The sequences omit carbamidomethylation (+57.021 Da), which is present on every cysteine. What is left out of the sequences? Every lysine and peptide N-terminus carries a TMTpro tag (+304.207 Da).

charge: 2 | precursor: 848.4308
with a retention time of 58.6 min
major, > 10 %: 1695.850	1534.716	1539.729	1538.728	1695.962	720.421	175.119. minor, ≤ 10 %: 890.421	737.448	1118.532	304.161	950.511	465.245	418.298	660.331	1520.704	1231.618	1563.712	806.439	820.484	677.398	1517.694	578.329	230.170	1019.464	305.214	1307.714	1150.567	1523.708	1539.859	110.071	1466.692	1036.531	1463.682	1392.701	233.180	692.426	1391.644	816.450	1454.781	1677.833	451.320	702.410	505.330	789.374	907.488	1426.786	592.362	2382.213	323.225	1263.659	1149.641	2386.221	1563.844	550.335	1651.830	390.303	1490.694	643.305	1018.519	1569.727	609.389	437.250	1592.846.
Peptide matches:
#1 CIVETENLEER, 99%
PTMs: only the fixed ones
Formula: C64[13C]7H119N17[15N]2O26S
Intensity explained: 41%
Bond coverage: 10 of 10
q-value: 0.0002
Observed mass: 1694.847 Da
Stretches of unproven order: none
Peak identities: 1695.85 is parent, 175.12 is y1, 890.42 is y7, 1118.53 is y9, 304.16 is y2, 465.25 is b1, 660.33 is y5, 1231.62 is y10, 806.44 is b4, 677.40 is b3, 578.33 is b2, 1019.46 is y8, 305.21 is whole tag, 1150.57 is b7, 1036.53 is b6, 1392.70 is b9, 789.37 is y6, 907.49 is b5, 1263.66 is b8, 550.34 is a2, 643.31 is y5-NH3, 1018.52 is b6-H2O, 437.25 is a1

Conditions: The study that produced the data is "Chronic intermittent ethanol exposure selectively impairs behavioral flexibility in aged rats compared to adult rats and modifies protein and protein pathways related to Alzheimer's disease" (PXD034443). Biological source: Rattus norvegicus. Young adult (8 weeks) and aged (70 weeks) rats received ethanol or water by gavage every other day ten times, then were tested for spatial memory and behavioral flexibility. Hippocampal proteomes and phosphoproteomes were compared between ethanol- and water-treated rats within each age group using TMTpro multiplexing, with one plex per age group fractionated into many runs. Conditions of this sample: material: hippocampus; time: young adult (8 weeks old at start); tmt mix: ethanol gavage and water gavage rats; fraction: 9. The proteins were cleaved with trypsin. Acquired on Q Exactive HF.